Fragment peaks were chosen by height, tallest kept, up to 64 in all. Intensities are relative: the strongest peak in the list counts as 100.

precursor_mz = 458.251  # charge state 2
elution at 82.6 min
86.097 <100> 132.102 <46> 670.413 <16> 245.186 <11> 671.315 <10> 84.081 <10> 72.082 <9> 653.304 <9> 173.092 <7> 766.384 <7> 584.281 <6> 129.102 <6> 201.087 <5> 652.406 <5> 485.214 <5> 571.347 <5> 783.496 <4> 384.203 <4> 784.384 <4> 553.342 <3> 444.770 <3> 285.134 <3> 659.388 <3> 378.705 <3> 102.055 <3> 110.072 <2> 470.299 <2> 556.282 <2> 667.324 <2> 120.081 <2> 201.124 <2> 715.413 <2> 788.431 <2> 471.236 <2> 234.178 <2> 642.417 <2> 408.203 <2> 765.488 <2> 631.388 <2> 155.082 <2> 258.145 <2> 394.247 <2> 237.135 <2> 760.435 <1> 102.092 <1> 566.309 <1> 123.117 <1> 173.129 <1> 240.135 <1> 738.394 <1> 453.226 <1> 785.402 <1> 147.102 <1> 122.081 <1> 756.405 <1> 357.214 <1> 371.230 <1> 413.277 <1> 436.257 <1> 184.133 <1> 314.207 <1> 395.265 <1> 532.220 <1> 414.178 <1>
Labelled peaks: 132.10 is y1 | 245.19 is y2 | 715.41 is y6 | 201.09 is b2 | 485.21 is b4 | 584.28 is b5 | 671.32 is b6 | 314.21 is y3-H2O | 413.28 is y4-H2O | 653.30 is b6-H2O | 766.38 is b7-H2O | 173.09 is a2 | 173.13 is SL-CO internal | 201.12 is SL internal | 237.14 is HV internal | 285.13 is FH internal | 384.20 is FHV internal | 414.18 is EFH internal | 471.24 is FHVS internal | 72.08 is V immonium | 86.10 is L/I immonium | 102.06 is E immonium | 110.07 is H immonium | 120.08 is F immonium
ID: AEFHVSLL
Estimated confidence: 95%
Calculated monoisotopic mass: 914.4862 Da | Cleavages seen: 5 of 7 | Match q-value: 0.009 | Source protein: U3 small nucleolar RNA-associated protein 6 homolog (UTP6, Q9NYH9) | Protein positions: 236-243 | Taxon: Homo sapiens | Observed mass: 914.487 Da | Residues whose order the peaks leave open: A1-E2, F3-H4

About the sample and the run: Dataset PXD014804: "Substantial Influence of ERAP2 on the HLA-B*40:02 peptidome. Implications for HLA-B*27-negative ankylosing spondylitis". Taxonomy: Homo sapiens. Recorded for this sample: strain: HMy2.C1R transfected with HLA-B*40:02; material: B lymphoblastoid cells; extract: HLA class I-bound peptides (W6/32 immunoaffinity, acid elution). Keep in mind that nobody digested this sample with a protease before measuring it. Data were collected with HCD fragmentation on Q Exactive.